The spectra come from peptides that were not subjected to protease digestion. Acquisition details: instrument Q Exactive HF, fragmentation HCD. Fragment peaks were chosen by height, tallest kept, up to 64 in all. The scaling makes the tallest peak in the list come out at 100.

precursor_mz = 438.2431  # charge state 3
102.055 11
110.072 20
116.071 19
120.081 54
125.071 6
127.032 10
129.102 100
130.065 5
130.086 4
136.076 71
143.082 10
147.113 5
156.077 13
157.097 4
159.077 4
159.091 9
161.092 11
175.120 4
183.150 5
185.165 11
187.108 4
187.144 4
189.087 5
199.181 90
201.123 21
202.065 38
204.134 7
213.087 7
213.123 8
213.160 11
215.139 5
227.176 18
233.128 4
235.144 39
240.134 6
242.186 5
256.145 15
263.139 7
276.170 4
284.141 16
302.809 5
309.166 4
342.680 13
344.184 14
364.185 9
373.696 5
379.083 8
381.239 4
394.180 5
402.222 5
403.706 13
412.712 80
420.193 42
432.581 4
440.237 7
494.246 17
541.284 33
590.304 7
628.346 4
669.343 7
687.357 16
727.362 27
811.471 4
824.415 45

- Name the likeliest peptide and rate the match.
  LIVYPWTQRH [99%]

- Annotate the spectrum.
  y1+ +H at 156.077, y3+ +QR at 440.237, y4+ +T at 541.284, y5+ +W at 727.362, y5++ at 364.185, y6+ +P at 824.415, y6++ at 412.712, y7++ +Y at 494.246, b2+ +LI at 227.176, y6-H2O++ at 403.706, a2+ at 199.181, internal IV-CO at 185.165, internal IV at 213.160, internal VY-CO at 235.144, internal PW-CO at 256.145, internal VY at 263.139, internal PW at 284.141, internal PWTQR at 669.343, imm H at 110.072, imm Y at 136.076, imm W at 159.091